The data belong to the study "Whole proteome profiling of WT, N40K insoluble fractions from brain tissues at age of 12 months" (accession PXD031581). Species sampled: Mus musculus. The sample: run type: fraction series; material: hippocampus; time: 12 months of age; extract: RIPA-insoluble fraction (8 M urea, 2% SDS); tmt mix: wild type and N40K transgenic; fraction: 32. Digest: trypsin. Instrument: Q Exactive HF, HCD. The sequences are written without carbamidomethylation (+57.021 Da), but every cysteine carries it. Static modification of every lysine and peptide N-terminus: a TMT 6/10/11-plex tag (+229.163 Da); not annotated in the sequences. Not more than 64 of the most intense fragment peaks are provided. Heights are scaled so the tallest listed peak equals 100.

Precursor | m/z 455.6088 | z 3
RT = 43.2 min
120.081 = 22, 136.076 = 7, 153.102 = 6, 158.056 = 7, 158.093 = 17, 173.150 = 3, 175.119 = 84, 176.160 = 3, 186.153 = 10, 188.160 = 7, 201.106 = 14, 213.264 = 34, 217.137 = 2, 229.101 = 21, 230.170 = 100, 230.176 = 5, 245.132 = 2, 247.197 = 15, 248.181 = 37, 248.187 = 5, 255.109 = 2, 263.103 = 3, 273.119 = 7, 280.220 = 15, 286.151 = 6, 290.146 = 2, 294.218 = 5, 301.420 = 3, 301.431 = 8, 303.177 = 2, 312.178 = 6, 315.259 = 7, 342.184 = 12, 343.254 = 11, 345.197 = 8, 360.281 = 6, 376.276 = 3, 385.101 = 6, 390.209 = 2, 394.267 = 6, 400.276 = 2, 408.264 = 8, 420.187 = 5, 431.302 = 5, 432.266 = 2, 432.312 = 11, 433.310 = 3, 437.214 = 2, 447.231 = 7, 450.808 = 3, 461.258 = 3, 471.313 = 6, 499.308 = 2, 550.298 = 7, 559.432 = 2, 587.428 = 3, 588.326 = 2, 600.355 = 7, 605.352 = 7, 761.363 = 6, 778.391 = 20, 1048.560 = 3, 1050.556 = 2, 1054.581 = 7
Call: KPMLFDR
Confidence: very high
Modifications: only the fixed ones
Elemental formula: C57[13C]8H107N13[15N]2O14S
Precursor error: -0.4 ppm
Bonds covered: 5 of 6
Source protein: Unconventional myosin-VIIa (Myo7a, P97479)
Organism: Mus musculus
Observed mass: 1363.805 Da
Order taken from the database: P2-M3
Fragment assignments:
y1 175.119
y2 290.146
y3 437.214
y4 550.298
y6 778.391
b1 587.428
b1^2 294.218
b3^2 408.264
y1-NH3 158.093
y2-NH3 273.119
y3-NH3 420.187
y6-NH3 761.363
a1 559.432
PML internal 342.184
imm F 120.081
tag ion 230.170